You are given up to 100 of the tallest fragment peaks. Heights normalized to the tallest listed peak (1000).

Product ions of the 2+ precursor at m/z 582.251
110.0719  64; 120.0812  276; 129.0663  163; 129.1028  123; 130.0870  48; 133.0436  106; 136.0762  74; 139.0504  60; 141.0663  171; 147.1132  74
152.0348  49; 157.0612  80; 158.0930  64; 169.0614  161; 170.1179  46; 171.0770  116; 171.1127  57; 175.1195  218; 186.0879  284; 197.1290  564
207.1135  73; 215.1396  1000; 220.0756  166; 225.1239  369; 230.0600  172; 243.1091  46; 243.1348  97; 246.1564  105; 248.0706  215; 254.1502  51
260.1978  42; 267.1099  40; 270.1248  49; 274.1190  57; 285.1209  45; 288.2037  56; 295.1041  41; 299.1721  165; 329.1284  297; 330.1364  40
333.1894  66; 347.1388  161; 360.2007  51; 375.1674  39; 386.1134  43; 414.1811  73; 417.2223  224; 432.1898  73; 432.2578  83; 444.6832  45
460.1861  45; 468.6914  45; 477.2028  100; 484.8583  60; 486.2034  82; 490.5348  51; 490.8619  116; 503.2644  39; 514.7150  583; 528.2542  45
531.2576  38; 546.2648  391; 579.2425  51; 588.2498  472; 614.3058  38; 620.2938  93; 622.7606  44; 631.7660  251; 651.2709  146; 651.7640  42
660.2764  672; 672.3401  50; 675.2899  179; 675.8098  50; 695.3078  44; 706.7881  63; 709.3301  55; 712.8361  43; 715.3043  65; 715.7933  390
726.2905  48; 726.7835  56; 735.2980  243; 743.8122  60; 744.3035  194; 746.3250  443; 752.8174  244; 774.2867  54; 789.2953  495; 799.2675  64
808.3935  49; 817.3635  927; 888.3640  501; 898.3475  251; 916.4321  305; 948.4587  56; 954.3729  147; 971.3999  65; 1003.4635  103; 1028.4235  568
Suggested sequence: C[Carbamidomethyl]SVAAY[Phospho]VSAR, 99%
Calculated mass: 1162.4842 Da
Share of listed intensity explained: 23%
Bond coverage: 9 of 9
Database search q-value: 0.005
Protein match: Insulin receptor (INSR, P06213)
Taxon: Homo sapiens
Peak assignments: y1 at 175.1195; y2 at 246.1564; y3 at 333.1894; y4 at 432.2578; y5 at 675.2899; y6 at 746.3250; y7 at 817.3635; y8 at 916.4321; y9 at 1003.4635; b2 at 248.0706; b3 at 347.1388; y1-NH3 at 158.0930; b2-H2O at 230.0600; b3-H2O at 329.1284; a1 at 133.0436; a2 at 220.0756; internal AAY[Phospho] at 386.1134; imm(Y) at 136.0762

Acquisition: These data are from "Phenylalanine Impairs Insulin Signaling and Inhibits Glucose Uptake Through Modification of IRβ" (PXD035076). The sample material stems from Homo sapiens. Recorded for this sample: strain: HepG2; material: cells; genotype: ectopic expression of FLAG-tagged insulin receptor; extract: anti-FLAG immunoprecipitation of insulin receptor, on-bead trypsin digest. The protease used was trypsin. MS/MS on Orbitrap Fusion Lumos, fragmentation by HCD.